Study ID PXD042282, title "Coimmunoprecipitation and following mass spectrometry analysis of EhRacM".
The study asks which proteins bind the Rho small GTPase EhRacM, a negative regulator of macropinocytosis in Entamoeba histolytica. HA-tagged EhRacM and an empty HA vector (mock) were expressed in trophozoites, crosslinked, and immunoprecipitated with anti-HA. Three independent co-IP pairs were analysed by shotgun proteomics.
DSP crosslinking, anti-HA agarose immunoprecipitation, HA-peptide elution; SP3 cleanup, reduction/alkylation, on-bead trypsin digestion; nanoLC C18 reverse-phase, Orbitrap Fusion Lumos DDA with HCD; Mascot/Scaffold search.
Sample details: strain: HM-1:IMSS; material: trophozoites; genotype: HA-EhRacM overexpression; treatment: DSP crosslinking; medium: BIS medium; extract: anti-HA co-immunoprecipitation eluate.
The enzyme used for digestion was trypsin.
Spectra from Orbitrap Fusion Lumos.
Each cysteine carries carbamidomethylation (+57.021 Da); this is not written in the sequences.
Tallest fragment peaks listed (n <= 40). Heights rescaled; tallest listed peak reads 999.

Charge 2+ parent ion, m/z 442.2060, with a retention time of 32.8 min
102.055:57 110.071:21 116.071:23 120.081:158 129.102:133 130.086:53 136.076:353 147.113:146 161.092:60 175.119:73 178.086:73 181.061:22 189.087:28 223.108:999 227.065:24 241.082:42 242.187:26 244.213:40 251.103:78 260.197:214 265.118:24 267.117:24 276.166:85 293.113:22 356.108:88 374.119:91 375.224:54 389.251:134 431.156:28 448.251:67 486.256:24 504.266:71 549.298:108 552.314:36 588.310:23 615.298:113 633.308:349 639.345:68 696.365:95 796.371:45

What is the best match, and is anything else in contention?
SYEEDLK
How sure: confident

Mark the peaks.
102.055 -> Imm-E; 129.102 -> y1-H2O; 130.086 -> y1-NH3; 136.076 -> Imm-Y; 147.113 -> y1; 223.108 -> a2; 242.187 -> y2-H2O; 251.103 -> b2; 260.197 -> y2; 265.118 -> internal YE-CO; 293.113 -> internal YE; 356.108 -> internal EED-H2O; 374.119 -> internal EED; 375.224 -> y3; 486.256 -> y4-H2O; 504.266 -> y4; 615.298 -> y5-H2O; 633.308 -> y5; 796.371 -> y6